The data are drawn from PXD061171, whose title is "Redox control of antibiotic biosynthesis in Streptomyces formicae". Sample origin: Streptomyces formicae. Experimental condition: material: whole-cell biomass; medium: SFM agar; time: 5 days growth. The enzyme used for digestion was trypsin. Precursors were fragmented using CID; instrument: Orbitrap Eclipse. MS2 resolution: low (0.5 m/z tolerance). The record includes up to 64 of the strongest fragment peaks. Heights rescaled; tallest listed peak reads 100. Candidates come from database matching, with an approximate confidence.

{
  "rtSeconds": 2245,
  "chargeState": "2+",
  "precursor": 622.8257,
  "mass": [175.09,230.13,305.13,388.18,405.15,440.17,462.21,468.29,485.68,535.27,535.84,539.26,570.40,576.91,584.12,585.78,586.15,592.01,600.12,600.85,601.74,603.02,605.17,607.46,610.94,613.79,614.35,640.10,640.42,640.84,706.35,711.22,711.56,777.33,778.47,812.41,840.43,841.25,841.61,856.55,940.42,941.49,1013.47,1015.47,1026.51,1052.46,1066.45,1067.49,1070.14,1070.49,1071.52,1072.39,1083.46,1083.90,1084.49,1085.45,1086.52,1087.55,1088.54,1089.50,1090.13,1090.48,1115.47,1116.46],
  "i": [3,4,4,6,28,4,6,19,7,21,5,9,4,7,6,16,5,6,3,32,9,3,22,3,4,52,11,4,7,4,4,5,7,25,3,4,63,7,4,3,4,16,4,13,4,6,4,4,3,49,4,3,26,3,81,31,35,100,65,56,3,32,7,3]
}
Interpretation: [+304.2071]-YATAETER, firm
Calculated mass: 1243.6369 Da; From protein: Secreted protein (KY5_4465, A0A291QDE5); Protein positions: 97-104; Precursor neutral mass: 1243.637 Da; Stretches of unproven order: none
Assigned peaks:
* 840.43 = b5
* 613.79 = p-H2O^2+
* 1070.49 = b7
* 405.15 = y3
* 777.33 = y7
* 605.17 = y5
* 468.29 = b1
* 941.49 = b6
* 539.26 = b2
* 640.42 = b3
* 841.25 = b5 isotope
* 388.18 = y3-NH3
* 1052.46 = b7-H2O
* 711.22 = b4
* 440.17 = a1
* 1071.52 = b7 isotope
* 706.35 = y6
* 812.41 = a5
* 175.09 = y1
* 778.47 = y7 isotope